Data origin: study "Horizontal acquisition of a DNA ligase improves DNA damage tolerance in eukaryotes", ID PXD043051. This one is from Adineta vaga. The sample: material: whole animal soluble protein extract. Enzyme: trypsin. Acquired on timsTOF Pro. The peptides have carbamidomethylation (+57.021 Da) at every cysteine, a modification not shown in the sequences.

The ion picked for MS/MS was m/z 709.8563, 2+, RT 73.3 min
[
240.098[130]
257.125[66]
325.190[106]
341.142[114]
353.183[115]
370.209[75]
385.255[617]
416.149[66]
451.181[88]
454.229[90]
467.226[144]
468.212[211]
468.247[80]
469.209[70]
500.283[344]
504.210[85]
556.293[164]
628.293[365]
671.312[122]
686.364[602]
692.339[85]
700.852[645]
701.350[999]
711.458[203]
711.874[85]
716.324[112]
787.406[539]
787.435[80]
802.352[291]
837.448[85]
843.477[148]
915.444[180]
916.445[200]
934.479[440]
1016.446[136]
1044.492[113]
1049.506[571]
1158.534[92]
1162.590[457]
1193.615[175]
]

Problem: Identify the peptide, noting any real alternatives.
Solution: QQLDFTWDPIR (0.99)

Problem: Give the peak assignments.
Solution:
ion	m/z
y3	385.26
y4	500.28
y5	686.36
y6	787.41
y7	934.48
y8	1049.51
y9	1162.59
b2	257.13
b3	370.21
b2-NH3	240.10
b3-NH3	353.18
b4-H2O	467.23
b4-NH3	468.21
b6-NH3	716.32
b8-H2O	1016.45
prec-H2O(2+)	700.85
prec-NH3(2+)	701.35